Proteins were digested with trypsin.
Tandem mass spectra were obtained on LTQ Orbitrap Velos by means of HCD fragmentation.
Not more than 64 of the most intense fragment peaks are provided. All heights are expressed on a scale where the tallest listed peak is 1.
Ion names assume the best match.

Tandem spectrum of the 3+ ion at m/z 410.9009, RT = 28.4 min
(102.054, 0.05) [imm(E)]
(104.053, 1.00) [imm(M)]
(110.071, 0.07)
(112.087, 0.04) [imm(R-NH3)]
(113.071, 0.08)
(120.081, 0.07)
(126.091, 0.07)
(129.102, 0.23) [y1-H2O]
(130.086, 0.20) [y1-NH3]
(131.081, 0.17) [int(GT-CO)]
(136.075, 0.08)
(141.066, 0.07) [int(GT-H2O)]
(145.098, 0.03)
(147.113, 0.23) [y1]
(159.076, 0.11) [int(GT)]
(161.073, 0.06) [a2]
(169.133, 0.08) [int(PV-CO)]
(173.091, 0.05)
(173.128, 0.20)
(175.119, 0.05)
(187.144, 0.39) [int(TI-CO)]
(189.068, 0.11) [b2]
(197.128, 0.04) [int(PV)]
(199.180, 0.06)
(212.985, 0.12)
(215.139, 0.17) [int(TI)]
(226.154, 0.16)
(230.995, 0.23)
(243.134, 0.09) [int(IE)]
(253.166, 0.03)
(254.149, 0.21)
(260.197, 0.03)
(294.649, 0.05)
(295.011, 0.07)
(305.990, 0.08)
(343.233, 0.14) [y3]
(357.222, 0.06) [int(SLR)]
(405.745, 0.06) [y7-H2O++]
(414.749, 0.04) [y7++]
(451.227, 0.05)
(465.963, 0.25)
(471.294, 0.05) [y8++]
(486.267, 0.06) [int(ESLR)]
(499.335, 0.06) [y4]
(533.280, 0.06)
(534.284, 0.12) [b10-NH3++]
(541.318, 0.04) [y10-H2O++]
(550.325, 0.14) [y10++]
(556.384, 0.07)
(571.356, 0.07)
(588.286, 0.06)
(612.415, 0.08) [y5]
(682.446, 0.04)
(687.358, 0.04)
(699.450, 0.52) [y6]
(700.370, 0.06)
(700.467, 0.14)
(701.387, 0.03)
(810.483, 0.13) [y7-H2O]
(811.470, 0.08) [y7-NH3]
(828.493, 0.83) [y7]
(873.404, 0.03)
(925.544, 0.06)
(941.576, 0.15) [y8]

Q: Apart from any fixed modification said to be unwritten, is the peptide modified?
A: No, none.

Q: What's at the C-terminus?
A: Lysine, written K.

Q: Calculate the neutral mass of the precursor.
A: By the relation M = (m/z − 1.00728) × 3, M is 1229.681 Da.

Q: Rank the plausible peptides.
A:
* MGTIESLRPVK (near certain, 99%)

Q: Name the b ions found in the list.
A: b2.

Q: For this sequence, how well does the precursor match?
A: Computed m/z 410.9007, giving +0.5 ppm error.